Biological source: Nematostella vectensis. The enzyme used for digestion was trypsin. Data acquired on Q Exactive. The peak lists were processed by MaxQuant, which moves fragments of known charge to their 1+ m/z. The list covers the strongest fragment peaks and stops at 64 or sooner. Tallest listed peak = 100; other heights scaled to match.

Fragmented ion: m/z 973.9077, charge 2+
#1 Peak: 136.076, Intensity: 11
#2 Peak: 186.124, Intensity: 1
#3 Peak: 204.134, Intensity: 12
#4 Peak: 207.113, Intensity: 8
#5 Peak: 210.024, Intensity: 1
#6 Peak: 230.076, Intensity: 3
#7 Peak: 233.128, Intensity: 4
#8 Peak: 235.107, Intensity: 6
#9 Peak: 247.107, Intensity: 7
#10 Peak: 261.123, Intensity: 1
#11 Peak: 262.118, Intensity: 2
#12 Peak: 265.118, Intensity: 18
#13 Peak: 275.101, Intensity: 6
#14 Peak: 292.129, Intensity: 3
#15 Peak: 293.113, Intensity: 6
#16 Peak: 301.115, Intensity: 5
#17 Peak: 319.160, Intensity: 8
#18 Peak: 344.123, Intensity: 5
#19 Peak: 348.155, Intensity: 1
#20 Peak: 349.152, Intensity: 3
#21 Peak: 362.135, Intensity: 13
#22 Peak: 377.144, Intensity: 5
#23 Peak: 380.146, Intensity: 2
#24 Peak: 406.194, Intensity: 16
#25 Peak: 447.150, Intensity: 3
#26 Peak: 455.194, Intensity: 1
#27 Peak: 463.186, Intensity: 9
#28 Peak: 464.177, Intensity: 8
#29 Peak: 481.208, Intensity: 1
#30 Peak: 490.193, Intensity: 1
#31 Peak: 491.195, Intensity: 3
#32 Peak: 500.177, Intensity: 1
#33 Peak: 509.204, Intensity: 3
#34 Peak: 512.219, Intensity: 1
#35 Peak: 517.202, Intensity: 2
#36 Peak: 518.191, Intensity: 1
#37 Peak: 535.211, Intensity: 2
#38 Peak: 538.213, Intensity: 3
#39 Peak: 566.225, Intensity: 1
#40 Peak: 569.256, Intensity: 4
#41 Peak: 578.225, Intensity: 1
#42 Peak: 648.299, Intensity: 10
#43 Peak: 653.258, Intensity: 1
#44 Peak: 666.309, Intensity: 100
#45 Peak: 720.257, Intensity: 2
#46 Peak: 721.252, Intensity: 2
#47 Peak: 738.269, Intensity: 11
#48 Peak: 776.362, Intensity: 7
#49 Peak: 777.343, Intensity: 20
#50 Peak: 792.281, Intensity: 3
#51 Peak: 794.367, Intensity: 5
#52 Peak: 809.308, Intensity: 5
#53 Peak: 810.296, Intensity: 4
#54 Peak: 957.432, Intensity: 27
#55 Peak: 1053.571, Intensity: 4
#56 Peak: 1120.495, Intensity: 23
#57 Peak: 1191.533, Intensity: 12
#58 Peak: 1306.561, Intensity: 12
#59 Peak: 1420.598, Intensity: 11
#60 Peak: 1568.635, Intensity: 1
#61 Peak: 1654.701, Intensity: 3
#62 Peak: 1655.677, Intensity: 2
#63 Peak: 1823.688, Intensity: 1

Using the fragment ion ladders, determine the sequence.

The precursor at m/z 973.9077, charge 2+, has a neutral mass of 1945.801 Da.

y ladder as read from the C-terminus, with water plus a proton (19.018) as the base:
y2 204.134: +185.116 = a gap that could be G + K
y3 319.160: +115.026 = D
y4 406.194: +87.034 = S
y5 569.256: +163.062 = Y
y6 666.309: +97.053 = P
y7 794.367: +128.058 = Q
y8 957.432: +163.065 = Y
y9 1120.495: +163.063 = Y
y10 1191.533: +71.038 = A
y11 1306.561: +115.028 = D
y12 1420.598: +114.037 = N
y14 1654.701: +234.103 = a gap that could be A + Y, or F + S, or H + P
Gap from the last y ion to MH+: 292.11 = a gap that could be E + Y

Beginning at a proton (1.007), read the b ions from the N-terminus:
b2 293.113: +292.106 = a gap that could be E + Y
b3 380.146: +87.033 = S

From b 380.146, y 1420.598 and the neutral mass: 147.07 = F

What the steps support is [gap 292.106]SFNDAYYQPYSD[gap 185.116]; they leave the rest open.

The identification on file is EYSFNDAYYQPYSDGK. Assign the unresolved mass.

EY weighs 292.106, for the gap of 292.106.
GK weighs 185.116, for the gap of 185.116.
The whole peptide comes to 1945.801 Da, against 1945.801 measured.

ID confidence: near certain, 99%
Assignments: imm. Y = 136.076; y2-18 = 186.124; y2 = 204.134; int(SF-28) = 207.113; int(ND) = 230.076; int(PY-28) = 233.128; int(SF) = 235.107; int(PY) = 261.123; int(FN) = 262.118; a2 = 265.118; b2-18 = 275.101; int(YQ) = 292.129; b2 = 293.113; int(NDA) = 301.115; y3 = 319.160; int(PYS) = 348.155; int(SFN) = 349.152; b3-18 = 362.135; int(FND) = 377.144; b3 = 380.146; y4 = 406.194; int(YYQ) = 455.194; int(PYSD) = 463.186; int(SFND) = 464.177; b4-18 = 509.204; y5 = 569.256; y6-18 = 648.299; y6 = 666.309; b6-18 = 738.269; y7-18 = 776.362; y7-17 = 777.343; y7 = 794.367; b7-18 = 809.308; b7-17 = 810.296; y8 = 957.432; y9 = 1120.495; y10 = 1191.533; y11 = 1306.561; y12 = 1420.598; y14 = 1654.701